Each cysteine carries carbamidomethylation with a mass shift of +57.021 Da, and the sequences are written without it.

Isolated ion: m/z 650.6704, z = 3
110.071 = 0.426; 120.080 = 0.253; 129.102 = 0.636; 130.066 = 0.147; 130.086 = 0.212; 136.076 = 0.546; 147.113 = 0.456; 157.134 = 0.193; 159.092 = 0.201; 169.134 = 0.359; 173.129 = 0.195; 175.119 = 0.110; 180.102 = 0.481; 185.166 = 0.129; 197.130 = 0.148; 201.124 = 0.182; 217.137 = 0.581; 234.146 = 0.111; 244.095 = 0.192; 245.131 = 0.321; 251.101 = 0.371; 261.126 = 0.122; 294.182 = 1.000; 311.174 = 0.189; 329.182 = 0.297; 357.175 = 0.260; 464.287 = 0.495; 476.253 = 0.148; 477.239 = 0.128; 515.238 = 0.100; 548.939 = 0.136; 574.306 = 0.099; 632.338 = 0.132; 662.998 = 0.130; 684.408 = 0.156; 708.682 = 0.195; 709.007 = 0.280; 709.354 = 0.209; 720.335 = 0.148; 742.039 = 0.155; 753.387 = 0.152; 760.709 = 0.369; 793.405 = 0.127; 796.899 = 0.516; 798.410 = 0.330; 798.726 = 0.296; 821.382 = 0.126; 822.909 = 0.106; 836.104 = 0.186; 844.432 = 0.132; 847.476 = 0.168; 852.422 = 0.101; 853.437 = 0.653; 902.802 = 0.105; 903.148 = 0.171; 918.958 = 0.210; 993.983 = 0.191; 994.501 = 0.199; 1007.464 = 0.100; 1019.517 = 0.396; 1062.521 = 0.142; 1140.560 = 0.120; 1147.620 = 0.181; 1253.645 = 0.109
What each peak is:
  294.182 y5^2
  853.437 y16^2
  217.137 a2
  136.076 immonium Y
  796.899 y15^2
  1019.517 y9
  245.131 b2
  918.958 y17^2
  1147.620 y10
  847.476 y7
  684.408 y6
  753.387 y14^2
  844.432 y16-18^2
  175.119 y1
  574.306 y10^2
Top hit: IMLSGETAKGDYPLEAVR
Confidence in the match: 99%
PTMs: none
Elemental formula: C85H140N22O28S
Theoretical neutral mass: 1948.9928 Da
Measured neutral mass: 1948.989 Da
Order not fixed by the main ion series: G5-A8, G10-D11, L14-V17

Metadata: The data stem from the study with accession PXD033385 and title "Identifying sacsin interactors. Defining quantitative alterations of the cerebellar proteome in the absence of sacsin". The study's record names Homo sapiens and Mus musculus. Conditions of this sample: strain: C57BL/6; material: cerebellum; genotype: wild type; extract: whole tissue lysate (8 M urea); method: Orbitrap Exploris 480. Digestion was done with trypsin. Fragmented using HCD.